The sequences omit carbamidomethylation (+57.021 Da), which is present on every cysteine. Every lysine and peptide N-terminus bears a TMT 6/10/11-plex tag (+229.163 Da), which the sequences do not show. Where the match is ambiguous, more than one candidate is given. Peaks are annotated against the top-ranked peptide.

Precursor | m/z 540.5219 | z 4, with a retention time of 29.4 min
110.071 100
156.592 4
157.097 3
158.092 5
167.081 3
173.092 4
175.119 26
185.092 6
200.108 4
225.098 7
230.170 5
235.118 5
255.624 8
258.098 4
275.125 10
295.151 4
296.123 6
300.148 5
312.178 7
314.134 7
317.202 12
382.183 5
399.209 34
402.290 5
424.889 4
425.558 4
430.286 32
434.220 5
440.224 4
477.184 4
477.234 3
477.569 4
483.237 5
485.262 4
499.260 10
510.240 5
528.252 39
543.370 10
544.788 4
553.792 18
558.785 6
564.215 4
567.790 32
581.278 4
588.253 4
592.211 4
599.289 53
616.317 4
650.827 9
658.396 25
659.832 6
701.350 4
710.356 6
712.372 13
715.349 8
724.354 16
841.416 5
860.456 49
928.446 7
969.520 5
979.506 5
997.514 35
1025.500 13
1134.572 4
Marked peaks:
y1: 175.12
y2: 312.18
y2++: 156.59
y3: 399.21
y3++: 200.11
y4: 528.25
y5: 599.29
y5++: 300.15
y6: 712.37
y7: 841.42
y8: 928.45
y9: 1025.50
b1: 317.20
b2: 430.29
b3: 543.37
b4: 658.40
b6: 860.46
b7: 997.51
b7++: 499.26
b8: 1134.57
b8++: 567.79
b9++: 616.32
b10++: 659.83
b10+++: 440.22
b11++: 724.35
b11+++: 483.24
y1-NH3: 158.09
y2-NH3: 295.15
y3-NH3: 382.18
y4-H2O: 510.24
y4-H2O++: 255.62
y5-H2O: 581.28
b7-H2O: 979.51
b8-H2O++: 558.79
b10-H2O++: 650.83
b11-H2O++: 715.35
a2: 402.29
a7: 969.52
internal PS-CO: 157.10
internal PS-H2O: 167.08
internal PS: 185.09
internal SH: 225.10
internal HP: 235.12
internal HH: 275.13
internal PSE-H2O: 296.12
internal PSE: 314.13
internal SDHH: 477.18
Imm-H: 110.07
intact tag: 230.17
Proposed peptide: SLLDSDHHPSEIAESHR - secure, 99%
Elemental formula: C88[13C]4H144N27[15N]O32; Backbone bonds with an ion: 15 of 16; From protein: Histidine ammonia-lyase (Hal, P35492); Precursor neutral mass: 2158.058 Da; Order not fixed by the main ion series: S5-D6

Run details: The sample was sourced from Mus musculus. Sample conditions: strain: C57BL/6N; sex: male and female mixed in TMT set. Digestion: trypsin. Peptides were fragmented with HCD and the spectra were recorded on Orbitrap Exploris 240.